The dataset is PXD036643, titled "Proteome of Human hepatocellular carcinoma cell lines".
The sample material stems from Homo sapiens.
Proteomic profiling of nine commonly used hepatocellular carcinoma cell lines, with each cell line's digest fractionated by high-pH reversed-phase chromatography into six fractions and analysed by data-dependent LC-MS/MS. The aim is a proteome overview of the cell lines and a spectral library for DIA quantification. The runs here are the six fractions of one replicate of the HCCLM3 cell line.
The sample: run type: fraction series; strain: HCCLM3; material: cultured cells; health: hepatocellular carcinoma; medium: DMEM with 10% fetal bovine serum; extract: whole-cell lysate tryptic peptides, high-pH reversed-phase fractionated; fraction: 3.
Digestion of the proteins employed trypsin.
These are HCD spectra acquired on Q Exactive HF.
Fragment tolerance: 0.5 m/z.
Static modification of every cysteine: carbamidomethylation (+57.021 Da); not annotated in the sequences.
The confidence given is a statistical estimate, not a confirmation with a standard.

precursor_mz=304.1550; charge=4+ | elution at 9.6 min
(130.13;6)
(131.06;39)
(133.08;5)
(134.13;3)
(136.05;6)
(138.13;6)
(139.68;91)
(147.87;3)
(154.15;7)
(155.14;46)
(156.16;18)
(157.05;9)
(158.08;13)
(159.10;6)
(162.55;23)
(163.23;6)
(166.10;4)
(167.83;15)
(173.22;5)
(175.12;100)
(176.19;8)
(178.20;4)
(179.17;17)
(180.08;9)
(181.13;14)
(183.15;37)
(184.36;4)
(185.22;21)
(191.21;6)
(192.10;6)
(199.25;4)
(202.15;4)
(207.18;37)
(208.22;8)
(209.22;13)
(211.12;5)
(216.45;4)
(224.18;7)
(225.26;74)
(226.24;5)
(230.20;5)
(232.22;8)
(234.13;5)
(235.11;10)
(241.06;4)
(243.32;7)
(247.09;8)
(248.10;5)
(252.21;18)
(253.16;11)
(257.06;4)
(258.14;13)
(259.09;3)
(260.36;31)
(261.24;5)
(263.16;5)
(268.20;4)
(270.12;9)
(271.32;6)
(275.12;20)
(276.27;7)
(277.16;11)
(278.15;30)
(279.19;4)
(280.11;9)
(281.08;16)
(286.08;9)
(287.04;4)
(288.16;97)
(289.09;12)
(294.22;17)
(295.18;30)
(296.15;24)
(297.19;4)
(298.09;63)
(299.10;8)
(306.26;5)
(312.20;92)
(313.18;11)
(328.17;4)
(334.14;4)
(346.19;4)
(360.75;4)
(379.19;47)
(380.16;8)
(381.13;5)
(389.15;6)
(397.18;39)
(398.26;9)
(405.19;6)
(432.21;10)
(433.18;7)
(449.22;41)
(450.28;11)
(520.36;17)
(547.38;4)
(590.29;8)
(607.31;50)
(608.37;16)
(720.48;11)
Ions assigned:
175.12  y1
312.20  y2
225.26  y3++
298.09  b2
607.31  y5 or b5
379.19  b3-H2O
449.22  y3
397.18  b3
520.36  y4 or b9++
294.22  y2-H2O
158.08  y1-NH3
450.28  y3 isotope
720.48  y6
432.21  y3-NH3
270.12  a2
398.26  b3 isotope
280.11  b2-H2O
380.16  b3-H2O isotope
360.75  y6++
ID: HCVPISAHHR
Probability: 99%
Competing matches: -
Mods: only the fixed ones
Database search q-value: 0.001
Protein's organism: Homo sapiens
Specificity: one end was not made by the enzyme
Residues whose order the peaks leave open: H1-C2, I5-A7